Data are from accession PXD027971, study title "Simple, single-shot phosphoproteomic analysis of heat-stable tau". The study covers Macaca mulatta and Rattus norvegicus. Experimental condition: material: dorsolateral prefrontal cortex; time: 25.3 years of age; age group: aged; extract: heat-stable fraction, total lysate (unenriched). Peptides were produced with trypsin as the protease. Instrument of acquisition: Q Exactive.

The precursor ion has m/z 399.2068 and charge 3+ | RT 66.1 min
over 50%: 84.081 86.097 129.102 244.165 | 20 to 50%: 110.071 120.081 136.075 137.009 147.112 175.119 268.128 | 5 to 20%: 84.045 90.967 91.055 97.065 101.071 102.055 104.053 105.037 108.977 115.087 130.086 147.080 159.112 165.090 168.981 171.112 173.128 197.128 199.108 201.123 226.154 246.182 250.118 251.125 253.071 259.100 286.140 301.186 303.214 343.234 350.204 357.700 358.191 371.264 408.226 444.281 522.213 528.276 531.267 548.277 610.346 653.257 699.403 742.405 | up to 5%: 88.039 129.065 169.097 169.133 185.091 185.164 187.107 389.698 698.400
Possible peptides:
* MKDYDVTVPK (prob. 0.99)
Mods: none
Explained intensity: 41%
Bonds covered: 5 of 9
Observed mass: 1194.599 Da
Fragment assignments:
- imm K-17, 84.081
- imm D, 88.039
- imm M, 104.053
- y_1-18, 129.102
- y_1-17, 130.086
- imm Y, 136.075
- y_1, 147.112
- y_2-18, 226.154
- y_2, 244.165
- y_3, 343.234
- y_4, 444.281
- b_5, 653.257